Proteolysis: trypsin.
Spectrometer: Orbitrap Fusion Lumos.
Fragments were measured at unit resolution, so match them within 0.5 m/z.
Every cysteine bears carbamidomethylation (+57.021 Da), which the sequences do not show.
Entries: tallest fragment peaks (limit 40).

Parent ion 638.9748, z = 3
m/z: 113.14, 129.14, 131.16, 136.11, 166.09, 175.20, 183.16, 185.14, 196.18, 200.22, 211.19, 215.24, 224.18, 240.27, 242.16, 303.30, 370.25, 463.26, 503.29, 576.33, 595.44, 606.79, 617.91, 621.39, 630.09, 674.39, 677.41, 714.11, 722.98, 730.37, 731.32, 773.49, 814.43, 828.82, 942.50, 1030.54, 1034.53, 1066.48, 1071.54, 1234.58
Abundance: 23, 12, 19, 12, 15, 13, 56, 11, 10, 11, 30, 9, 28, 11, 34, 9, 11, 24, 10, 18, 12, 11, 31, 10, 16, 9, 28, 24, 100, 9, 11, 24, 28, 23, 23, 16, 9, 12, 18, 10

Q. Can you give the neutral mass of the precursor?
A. 1913.903 Da, where the mass equals 3 times (m/z − 1.00728).

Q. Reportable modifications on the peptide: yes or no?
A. Yes, this peptide carries acetylation on the N-terminus.

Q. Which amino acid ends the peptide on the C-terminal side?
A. R (arginine).

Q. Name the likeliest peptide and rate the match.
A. [+42.0106]-AQQTPLYEQHTLCGAR (99%)

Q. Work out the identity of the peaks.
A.
* 136.11 = Imm-Y
* 175.20 = y1
* 224.18 = b2-H2O
* 242.16 = b2
* 303.30 = y3
* 370.25 = b3
* 463.26 = y4
* 576.33 = y5
* 617.91 = y10²⁺
* 674.39 = y11²⁺
* 677.41 = y6
* 714.11 = y12-H2O²⁺
* 722.98 = y12²⁺
* 773.49 = y13²⁺
* 814.43 = y7
* 942.50 = y8
* 1071.54 = y9
* 1234.58 = y10

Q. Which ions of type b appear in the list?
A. b2 and b3.

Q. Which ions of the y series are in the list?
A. y1, y3, y4, y5, y6, y7, y8, y9, y10, y11, y12 and y13.

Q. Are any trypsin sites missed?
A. Missed sites: 0.